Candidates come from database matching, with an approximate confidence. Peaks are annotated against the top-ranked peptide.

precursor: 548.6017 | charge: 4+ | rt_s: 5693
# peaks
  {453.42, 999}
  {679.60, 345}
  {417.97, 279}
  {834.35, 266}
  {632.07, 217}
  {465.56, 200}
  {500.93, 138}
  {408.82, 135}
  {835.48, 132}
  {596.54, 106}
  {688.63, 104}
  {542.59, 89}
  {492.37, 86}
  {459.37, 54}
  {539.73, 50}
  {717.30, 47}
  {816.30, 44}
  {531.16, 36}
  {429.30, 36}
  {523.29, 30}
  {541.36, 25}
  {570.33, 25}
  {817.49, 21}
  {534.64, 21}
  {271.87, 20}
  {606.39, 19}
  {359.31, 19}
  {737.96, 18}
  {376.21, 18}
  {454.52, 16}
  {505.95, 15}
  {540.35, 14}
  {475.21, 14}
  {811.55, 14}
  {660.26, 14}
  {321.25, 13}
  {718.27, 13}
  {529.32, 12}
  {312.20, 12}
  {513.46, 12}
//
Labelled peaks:
523.29 y2 +FK(+229.16)
834.35 y5 +PDV
417.97 y5++
596.54 y6++ +K(+229.16)
632.07 y7++ +A
688.63 y8++ +I
459.37 y8+++
541.36 y10+++ +FV
570.33 b3 +(+229.16)-NIL
717.30 b4 +F
465.56 b6++ +VI
500.93 b7++ +A
679.60 b8++ +K(+229.16)
429.30 a2
408.82 b5++ or y5-H2O++
453.42 y8-H2O+++ or b8+++
718.27 b4 isotope
835.48 y5 isotope
First choice: (+229.16)-NILFVIAK(+229.16)PDVFK(+229.16) (secure, 99%)
PTMs: a TMT 6/10/11-plex tag on the N-terminus, a TMT 6/10/11-plex tag on K8 and a TMT 6/10/11-plex tag on K13
Calculated mass: 2190.3749 Da
Bonds covered: 7 of 12
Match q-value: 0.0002
Species: Mus musculus
Measured neutral mass: 2190.378 Da

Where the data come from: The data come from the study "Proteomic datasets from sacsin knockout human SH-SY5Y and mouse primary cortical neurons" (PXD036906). The sample derives from Mus musculus. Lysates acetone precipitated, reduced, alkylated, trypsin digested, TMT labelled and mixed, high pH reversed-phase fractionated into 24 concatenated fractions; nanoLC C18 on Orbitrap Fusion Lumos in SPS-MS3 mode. Cleavage enzyme: trypsin. MS/MS fragmentation: CID. Expect fragment mass errors of up to 0.5 m/z.